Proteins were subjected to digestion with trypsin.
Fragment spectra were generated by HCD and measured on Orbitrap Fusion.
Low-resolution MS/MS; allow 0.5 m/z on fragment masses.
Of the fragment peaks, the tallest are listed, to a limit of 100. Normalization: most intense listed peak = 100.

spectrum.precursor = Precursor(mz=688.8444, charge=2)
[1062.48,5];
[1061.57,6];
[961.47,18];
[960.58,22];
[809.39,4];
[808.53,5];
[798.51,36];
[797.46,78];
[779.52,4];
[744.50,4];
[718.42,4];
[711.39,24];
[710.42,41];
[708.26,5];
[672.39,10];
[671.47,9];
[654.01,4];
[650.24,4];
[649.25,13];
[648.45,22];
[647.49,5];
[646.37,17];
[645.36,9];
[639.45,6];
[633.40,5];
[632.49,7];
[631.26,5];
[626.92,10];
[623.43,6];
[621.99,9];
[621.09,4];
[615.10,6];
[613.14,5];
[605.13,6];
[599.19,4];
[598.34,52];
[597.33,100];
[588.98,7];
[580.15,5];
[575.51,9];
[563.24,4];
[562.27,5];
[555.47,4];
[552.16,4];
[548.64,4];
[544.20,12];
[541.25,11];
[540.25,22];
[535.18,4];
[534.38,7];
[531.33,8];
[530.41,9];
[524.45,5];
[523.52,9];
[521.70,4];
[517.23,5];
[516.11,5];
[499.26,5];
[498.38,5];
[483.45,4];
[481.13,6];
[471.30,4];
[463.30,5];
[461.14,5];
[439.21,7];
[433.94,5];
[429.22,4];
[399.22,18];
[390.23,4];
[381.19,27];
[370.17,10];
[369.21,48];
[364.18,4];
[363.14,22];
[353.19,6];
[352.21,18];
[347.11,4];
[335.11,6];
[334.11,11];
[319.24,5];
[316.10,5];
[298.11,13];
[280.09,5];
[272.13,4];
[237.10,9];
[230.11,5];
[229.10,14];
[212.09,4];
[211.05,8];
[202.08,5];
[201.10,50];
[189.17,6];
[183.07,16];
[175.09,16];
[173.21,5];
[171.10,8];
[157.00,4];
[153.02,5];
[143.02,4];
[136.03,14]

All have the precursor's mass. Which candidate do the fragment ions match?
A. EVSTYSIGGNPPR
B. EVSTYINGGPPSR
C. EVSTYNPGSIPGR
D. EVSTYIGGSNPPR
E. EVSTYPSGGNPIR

Option: A; peptide: EVSTYSIGGNPPR.

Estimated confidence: 0.99
Fragment matches: 136.03 imm. Y | 175.09 y1 | 201.10 a2 | 211.05 b2-H2O | 229.10 b2 | 272.13 y2 | 298.11 b3-H2O | 316.10 b3 | 352.21 y3-NH3 | 353.19 y3-NH3 isotope | 369.21 y3 | 370.17 y3 isotope | 399.22 b4-H2O | 540.25 y5 | 541.25 y5 isotope | 562.27 b5-H2O | 597.33 y6 | 598.34 y6 isotope | 710.42 y7 | 711.39 y7 isotope | 797.46 y8 | 798.51 y8 isotope | 960.58 y9 | 1061.57 y10 | 1062.48 y10 isotope